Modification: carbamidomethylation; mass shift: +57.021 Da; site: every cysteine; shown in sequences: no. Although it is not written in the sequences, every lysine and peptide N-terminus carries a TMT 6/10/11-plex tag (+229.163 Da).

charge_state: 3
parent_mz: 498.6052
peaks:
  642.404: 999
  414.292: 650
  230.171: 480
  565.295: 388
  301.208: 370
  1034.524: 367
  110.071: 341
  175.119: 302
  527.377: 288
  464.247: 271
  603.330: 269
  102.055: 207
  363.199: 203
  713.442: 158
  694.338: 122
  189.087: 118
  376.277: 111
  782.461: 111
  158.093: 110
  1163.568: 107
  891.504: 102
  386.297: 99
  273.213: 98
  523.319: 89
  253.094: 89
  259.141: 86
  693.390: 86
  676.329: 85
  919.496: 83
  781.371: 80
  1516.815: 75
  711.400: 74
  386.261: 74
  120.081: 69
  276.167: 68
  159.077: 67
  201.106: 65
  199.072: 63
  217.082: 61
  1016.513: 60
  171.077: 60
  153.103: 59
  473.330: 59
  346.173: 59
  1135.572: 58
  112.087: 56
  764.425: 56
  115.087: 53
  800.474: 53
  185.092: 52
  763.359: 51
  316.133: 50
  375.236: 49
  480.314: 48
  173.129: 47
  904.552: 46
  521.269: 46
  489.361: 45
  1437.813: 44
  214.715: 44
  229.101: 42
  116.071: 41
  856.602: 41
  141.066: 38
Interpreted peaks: 175.12 = y1 +R | 276.17 = y2 +T | 363.20 = y3 +S | 464.25 = y4 +T | 565.30 = y5 +T | 694.34 = y6 +E | 781.37 = y7 +S | 301.21 = b1 +A | 414.29 = b2 +L | 527.38 = b3 +L | 642.40 = b4 +D | 713.44 = b5 +A | 800.47 = b6 +S | 158.09 = y1-NH3 | 259.14 = y2-NH3 | 346.17 = y3-NH3 | 676.33 = y6-H2O | 763.36 = y7-H2O | 782.46 = b6-H2O | 273.21 = a1 | 386.30 = a2 | 141.07 = internal-AS-H2O | 159.08 = internal-AS | 171.08 = internal-TS-H2O | 189.09 = internal-TS | 199.07 = internal-SE-H2O | 217.08 = internal-SE | 102.06 = E immonium | 112.09 = R-NH3 immonium | 230.17 = tag ion
Peptide call: ALLDASETTSTR 0.99
Modified residues: only the fixed ones | Elemental formula: C59[13C]4H109N16[15N]O24 | Monoisotopic mass: 1492.7936 Da | From protein: E3 ubiquitin/ISG15 ligase TRIM25 (TRIM25, Q14258) | Position in protein: 250-261 | Neutral mass: 1492.794 Da | Residues the ladder does not order: none

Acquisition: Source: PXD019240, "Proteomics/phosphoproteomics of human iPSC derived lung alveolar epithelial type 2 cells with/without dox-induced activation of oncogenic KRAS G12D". The sample material stems from Homo sapiens. Recorded for this sample: strain: iPSC line with NKX2-1 GFP and SFTPC tdTomato reporters; material: iPSC-derived alveolar epithelial type 2 cells; genotype: doxycycline-inducible KRAS G12D in AAVS1; extract: whole proteome; tmt mix: doxycycline vs vehicle. Protease for the digest: trypsin. Data were collected on Q Exactive HF-X. Note that fragments of known charge are reported as if singly charged.